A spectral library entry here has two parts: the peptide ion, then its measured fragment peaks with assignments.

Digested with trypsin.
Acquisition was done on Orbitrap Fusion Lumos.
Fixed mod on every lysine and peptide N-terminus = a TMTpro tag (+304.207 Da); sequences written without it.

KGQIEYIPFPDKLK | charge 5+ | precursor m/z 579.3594
136.0756 (I=15) (Imm-Y)
213.0865 (I=2) (int PD)
217.1332 (I=11) (int PF-CO)
226.8150 (I=7)
226.8309 (I=4)
230.1696 (I=3)
243.1335 (I=1) (int IE)
245.1280 (I=4) (int PF)
247.1069 (I=1)
293.1959 (I=1)
305.2152 (I=3) (whole tag)
323.1976 (I=5)
330.8915 (I=2)
345.8971 (I=1)
357.0693 (I=1)
369.2627 (I=4) (b1++)
388.2877 (I=5)
388.9139 (I=2)
397.7722 (I=4) (b2++)
403.6005 (I=11) (y5+++)
447.8048 (I=4)
451.3206 (I=12) (y1)
461.3013 (I=3)
461.8022 (I=31) (b3++)
484.9753 (I=3) (y7+++)
498.8574 (I=11) (y3++)
504.3477 (I=7)
518.3442 (I=25) (b4++)
556.3701 (I=8) (y4++)
568.8672 (I=9)
582.3634 (I=7)
582.8653 (I=100) (b5++)
604.3968 (I=5)
604.8965 (I=69) (y5++)
650.3994 (I=19)
664.3966 (I=67) (b6++)
678.4306 (I=7) (y6++)
706.9403 (I=5)
720.9395 (I=20) (b7++)
726.4547 (I=3)
726.9567 (I=37) (y7++)
730.4793 (I=2)
835.5687 (I=2)
836.5710 (I=2)
842.5897 (I=1)
889.5085 (I=1) (int PFPDK)
979.6201 (I=1)
1002.5922 (I=2) (int PFPDKL)
1003.5888 (I=3)
1009.6039 (I=2)
1047.6484 (I=5)
1051.6591 (I=3)
1053.6611 (I=6)
1054.6667 (I=6)
1138.6600 (I=2)
1166.6615 (I=2)
1167.6530 (I=2)
1173.6713 (I=2)
1208.7803 (I=2) (y5)
1279.7306 (I=1)
1291.7751 (I=3)
1292.7766 (I=3)
1295.7842 (I=2)
1297.7892 (I=3)
Assignment confidence: secure, 99%